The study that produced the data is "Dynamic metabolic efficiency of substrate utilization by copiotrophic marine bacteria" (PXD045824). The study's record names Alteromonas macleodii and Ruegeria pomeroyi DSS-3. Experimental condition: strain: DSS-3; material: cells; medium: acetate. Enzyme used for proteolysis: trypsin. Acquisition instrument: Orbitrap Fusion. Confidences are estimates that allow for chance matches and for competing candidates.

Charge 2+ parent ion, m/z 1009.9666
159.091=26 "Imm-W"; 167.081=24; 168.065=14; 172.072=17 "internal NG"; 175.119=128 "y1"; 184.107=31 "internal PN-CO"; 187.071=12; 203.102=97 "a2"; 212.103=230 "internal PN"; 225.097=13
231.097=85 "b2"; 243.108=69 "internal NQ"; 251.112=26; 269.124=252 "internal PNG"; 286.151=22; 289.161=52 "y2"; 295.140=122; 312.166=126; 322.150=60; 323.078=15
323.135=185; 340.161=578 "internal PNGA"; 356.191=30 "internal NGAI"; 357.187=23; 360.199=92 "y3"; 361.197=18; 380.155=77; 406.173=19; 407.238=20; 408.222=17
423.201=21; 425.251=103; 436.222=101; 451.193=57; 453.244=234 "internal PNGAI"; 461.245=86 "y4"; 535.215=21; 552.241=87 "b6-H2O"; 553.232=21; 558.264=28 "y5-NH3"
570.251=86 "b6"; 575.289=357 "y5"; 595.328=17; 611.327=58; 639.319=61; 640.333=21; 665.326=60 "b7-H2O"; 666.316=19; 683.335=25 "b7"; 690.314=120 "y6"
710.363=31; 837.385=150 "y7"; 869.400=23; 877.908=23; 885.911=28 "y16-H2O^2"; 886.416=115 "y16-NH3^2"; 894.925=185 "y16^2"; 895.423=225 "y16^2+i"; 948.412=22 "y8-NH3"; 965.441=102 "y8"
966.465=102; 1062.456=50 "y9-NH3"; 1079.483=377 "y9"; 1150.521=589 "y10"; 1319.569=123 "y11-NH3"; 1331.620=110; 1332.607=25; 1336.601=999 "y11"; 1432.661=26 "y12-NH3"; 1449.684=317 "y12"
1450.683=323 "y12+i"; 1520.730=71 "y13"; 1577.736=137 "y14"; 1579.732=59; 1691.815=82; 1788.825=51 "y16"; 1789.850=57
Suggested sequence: TEPNGAIWANQFDNTANR
Posterior probability: 99%
Modified residues: none
Formula: C86H127N27O30
Calculated mass: 2017.9242 Da
Explained intensity: 79%
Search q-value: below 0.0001
Protein match: Pyridoxal-phosphate dependent enzyme (SPO1921, Q5LS49)
Residues: 141-158
Taxon: Ruegeria pomeroyi
Order not shown by the fragments: T1-E2, P3-N4